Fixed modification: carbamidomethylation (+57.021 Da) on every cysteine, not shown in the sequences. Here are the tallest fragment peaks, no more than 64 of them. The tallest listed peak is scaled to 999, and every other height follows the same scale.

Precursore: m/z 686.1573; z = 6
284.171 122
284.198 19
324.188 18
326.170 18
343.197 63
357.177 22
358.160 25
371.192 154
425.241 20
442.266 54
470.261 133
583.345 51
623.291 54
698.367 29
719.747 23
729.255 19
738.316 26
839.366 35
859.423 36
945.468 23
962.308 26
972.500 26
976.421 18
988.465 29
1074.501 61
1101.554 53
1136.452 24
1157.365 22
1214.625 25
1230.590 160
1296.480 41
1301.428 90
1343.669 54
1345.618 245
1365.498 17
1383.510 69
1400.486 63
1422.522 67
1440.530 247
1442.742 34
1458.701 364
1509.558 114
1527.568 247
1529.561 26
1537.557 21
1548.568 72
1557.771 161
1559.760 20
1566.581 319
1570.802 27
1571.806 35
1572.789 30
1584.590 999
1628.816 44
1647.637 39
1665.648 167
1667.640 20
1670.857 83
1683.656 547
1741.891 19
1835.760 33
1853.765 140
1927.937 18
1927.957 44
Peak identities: 371.192 b(4); 1853.765 y(16); 470.261 b(5); 284.171 y(2); 343.197 a(4); 442.266 a(5); 583.345 b(6); 1835.760 y(16)-H2O; 698.367 b(7); 1537.557 y(13)-NH3
Proposed peptide: GAEIVLDGVEYMVLELEDILGIVSSGSCCHTDNHDHK
How sure: about even, 55%

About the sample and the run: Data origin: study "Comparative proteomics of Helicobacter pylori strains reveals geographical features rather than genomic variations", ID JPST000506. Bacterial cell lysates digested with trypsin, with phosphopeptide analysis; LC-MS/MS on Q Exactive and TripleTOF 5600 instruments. The protease used was trypsin.